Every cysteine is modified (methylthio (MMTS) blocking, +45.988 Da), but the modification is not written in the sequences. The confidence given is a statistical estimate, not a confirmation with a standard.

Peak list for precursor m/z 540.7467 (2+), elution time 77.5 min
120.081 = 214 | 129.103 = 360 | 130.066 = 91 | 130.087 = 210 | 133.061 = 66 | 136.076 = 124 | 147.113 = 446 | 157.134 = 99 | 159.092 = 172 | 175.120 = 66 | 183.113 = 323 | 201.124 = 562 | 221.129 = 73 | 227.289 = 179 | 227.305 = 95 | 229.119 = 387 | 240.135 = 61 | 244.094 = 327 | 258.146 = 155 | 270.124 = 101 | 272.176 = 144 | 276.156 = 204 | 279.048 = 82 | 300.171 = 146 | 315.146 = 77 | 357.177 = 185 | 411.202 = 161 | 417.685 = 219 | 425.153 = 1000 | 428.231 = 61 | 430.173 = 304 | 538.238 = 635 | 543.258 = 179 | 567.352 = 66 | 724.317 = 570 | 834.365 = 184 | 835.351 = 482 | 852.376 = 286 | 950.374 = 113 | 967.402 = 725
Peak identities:
y1+ +K	147.113
y2+ +E	276.156
y3+ +C	425.153
y4+ +L	538.238
y5+ +W	724.317
y6+ +Q	852.376
y7+ +D	967.402
b2+ +LD	229.119
b3+ +Q	357.177
b4+ +W	543.258
y1-H2O+	129.103
y1-NH3+	130.087
y2-H2O+	258.146
y6-H2O+	834.365
y6-NH3+	835.351
y6-H2O++	417.685
y7-NH3+	950.374
a2+	201.124
int DQ	244.094
int WL-CO	272.176
int CE	279.048
int WL	300.171
int QW	315.146
int QWL	428.231
int DQW	430.173
imm. W	159.092
Possible peptides:
1. LDQWLCEK (confidence 0.99)
Modifications: only the fixed ones
Elemental formula: C47H73N11O14S2
Precursor mass error: +0.8 ppm
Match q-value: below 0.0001
From protein: Alpha-lactalbumin (LALBA, P00711)
Protein positions: 134-141

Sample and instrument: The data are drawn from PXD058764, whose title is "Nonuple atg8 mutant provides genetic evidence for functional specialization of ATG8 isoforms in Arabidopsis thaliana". The origin of the sample is Arabidopsis thaliana. Conditions of this sample: strain: Col-0; material: seedlings, 7-day-old; extract: streptavidin pull-down of biotinylated proteins, on-bead trypsin digest. Digest: trypsin. The mass spectrometer used was Orbitrap Exploris 480, with HCD as the fragmentation method.